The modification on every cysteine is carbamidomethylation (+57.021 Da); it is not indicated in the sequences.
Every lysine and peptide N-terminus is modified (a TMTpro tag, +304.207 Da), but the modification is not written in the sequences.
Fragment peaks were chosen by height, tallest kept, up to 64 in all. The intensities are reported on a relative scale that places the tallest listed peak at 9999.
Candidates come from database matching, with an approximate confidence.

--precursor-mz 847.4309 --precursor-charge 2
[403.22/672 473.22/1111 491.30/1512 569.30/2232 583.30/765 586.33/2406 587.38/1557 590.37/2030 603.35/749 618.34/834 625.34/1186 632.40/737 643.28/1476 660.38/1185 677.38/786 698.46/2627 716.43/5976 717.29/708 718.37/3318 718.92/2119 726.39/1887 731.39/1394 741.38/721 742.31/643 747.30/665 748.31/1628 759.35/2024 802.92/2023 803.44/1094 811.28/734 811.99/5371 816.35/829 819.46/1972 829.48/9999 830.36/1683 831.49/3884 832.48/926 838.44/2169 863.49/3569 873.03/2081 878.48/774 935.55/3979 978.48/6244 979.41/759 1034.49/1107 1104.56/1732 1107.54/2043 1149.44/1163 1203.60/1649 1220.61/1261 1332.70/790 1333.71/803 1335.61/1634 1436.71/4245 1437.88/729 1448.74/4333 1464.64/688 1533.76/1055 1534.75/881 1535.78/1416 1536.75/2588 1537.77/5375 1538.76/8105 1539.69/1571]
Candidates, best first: {"GEVSADDELLDRA": "99%"}
Mods: only the fixed ones
Monoisotopic mass: 1692.8491 Da
Intensity explained: 41%
Backbone bonds with an ion: 12 of 12
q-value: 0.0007
Protein match: Argininosuccinate synthase (argG, A0A291QN92)
Organism: Streptomyces formicae
Peptide ends: one end was not made by the enzyme
Residues whose order the peaks leave open: none
Identified fragments:
- 473.22: b2-18
- 491.30: b2
- 569.30: y5-18
- 587.38: y5
- 590.37: b3
- 660.38: b4-17
- 677.38: b4
- 698.46: y6-18
- 716.43: y6
- 717.29: y6 13C
- 731.39: b5-17
- 748.31: b5
- 802.92: b12^2+
- 831.49: y7
- 832.48: y7 13C
- 838.44: parent-18^2+
- 863.49: b6
- 978.48: b7
- 979.41: b7 13C
- 1104.56: y10
- 1107.54: b8
- 1203.60: y11
- 1220.61: b9
- 1332.70: y12
- 1333.71: b10
- 1448.74: b11

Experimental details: The material is from Streptomyces formicae. Sample conditions: material: whole-cell biomass; medium: SFM agar; time: 5 days growth. Digestion: trypsin. Mass spectrometer: Orbitrap Eclipse. Fragmentation method: CID. Low-resolution MS/MS; allow 0.5 m/z on fragment masses.